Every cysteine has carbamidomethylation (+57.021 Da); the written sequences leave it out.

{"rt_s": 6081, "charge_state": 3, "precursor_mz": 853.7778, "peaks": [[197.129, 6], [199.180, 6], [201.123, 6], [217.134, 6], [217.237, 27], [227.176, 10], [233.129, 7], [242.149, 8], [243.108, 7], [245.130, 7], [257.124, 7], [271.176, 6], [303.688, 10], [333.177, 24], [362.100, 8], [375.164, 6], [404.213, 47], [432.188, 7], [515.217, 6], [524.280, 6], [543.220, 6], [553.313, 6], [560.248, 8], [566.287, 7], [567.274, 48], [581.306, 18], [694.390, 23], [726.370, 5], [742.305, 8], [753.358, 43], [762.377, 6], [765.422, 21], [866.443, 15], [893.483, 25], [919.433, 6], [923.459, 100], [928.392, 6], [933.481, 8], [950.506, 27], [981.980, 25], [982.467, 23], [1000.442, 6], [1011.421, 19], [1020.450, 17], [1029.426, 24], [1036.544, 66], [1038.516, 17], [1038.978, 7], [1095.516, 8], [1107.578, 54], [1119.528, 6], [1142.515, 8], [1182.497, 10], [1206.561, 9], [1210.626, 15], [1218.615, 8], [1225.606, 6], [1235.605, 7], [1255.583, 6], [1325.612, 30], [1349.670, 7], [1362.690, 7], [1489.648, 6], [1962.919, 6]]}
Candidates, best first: {"KAAFYLAQGPYNQALGLWYAGEK": "90%"}
Modified residues: none
Monoisotopic mass: 2558.2958 Da
Precursor error: +6.2 ppm
Share of listed intensity explained: 60%
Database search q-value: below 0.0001
Measured neutral mass: 2558.312 Da
Order not fixed by the main ion series: K1-A3, F4-Y5, N12-Q13, G21-K23
Peak annotations:
* 333.177 = y3 +GEK
* 404.213 = y4 +A
* 567.274 = y5 +Y
* 753.358 = y6 +W
* 866.443 = y7 +L
* 923.459 = y8 +G
* 1036.544 = y9 +L
* 1107.578 = y10 +A
* 1349.670 = y12 +NQ
* 271.176 = b3 +KAA
* 581.306 = b5 +FY
* 694.390 = b6 +L
* 765.422 = b7 +A
* 893.483 = b8 +Q
* 950.506 = b9 +G
* 524.280 = b10(2+) +P
* 1210.626 = b11 +Y
* 762.377 = b14(2+) +NQA
* 1218.615 = y11-17
* 553.313 = a5
* 242.149 = int. ALG
* 243.108 = int. NQ
* 257.124 = int. AQG
* 375.164 = int. PYN
* 432.188 = int. GPYN

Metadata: Derived from Streptococcus mutans serotype C. The sample: material: cytoplasmic membrane; medium: Terleckyj defined medium; genotype: wild type. The proteins underwent trypsin digestion. Acquired on Q Exactive HF.